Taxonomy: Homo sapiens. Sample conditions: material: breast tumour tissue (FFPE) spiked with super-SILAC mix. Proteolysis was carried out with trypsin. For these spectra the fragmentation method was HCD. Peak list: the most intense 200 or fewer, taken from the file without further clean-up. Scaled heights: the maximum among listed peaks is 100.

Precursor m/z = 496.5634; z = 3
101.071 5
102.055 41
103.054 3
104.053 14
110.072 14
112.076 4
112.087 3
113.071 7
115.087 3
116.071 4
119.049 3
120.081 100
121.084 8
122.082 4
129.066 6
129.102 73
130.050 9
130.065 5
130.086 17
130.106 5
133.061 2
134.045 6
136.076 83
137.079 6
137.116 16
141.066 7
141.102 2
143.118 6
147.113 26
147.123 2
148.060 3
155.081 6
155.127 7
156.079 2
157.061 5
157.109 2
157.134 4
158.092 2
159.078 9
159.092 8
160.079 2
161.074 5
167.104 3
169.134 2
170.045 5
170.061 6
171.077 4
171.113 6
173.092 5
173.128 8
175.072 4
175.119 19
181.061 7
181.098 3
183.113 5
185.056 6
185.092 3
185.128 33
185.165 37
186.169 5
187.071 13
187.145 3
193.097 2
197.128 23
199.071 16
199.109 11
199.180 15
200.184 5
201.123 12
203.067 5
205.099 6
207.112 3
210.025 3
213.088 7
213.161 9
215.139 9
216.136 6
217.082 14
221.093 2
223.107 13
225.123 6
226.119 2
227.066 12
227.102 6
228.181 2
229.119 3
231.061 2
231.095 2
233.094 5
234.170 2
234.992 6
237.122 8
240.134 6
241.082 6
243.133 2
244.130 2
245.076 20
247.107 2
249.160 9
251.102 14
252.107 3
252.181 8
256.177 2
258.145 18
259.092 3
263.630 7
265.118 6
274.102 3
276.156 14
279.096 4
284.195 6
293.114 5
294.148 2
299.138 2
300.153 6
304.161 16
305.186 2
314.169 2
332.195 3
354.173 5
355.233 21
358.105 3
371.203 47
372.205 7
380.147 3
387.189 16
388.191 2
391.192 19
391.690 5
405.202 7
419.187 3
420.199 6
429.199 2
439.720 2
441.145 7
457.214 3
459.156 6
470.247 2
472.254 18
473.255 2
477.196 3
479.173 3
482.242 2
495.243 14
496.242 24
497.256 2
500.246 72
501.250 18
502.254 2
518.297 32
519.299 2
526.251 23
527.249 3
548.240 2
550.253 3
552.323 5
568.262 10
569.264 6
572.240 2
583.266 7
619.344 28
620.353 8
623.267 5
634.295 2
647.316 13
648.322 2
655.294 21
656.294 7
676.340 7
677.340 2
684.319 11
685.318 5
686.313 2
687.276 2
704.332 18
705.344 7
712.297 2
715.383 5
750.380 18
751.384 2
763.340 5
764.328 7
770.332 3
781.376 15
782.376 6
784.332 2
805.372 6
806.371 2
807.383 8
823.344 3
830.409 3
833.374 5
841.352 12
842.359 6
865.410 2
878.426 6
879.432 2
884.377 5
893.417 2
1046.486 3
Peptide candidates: {"RVN[+0.9840]EFGESYEEK": "near certain"}
Chemical formula: C64H94N16O25 | Theoretical neutral mass: 1486.6576 Da | Precursor mass error: +7.2 ppm | Matched intensity: 39% | Species: Homo sapiens | Neutral mass: 1486.668 Da
Assignments:
120.081: b2-NH3 2+
136.076: immonium Y
129.102: y1-H2O
500.246: b4
371.203: b3
102.055: immonium E
147.113: y1
655.294: y5
501.250: b4 isotope
258.145: y2-H2O
472.254: a4
704.332: b6
130.086: y1-NH3
387.189: y3-H2O
276.156: y2
647.316: b5
841.352: y7
568.262: y4
656.294: y5 isotope
372.205: b3 isotope
405.202: y3
676.340: a6
569.264: y4 isotope
137.079: immonium Y isotope
842.359: y7 isotope
833.374: b7
354.173: b3-NH3
550.253: y4-H2O
380.147: int(ESY)
112.087: immonium R-NH3
823.344: y7-H2O
274.102: int(GES)
473.255: a4 isotope
502.254: b4 2nd isotope
648.322: b5 isotope
388.191: y3-H2O isotope
256.177: b2
482.242: b4-H2O
677.340: a6 isotope
228.181: a2
784.332: y6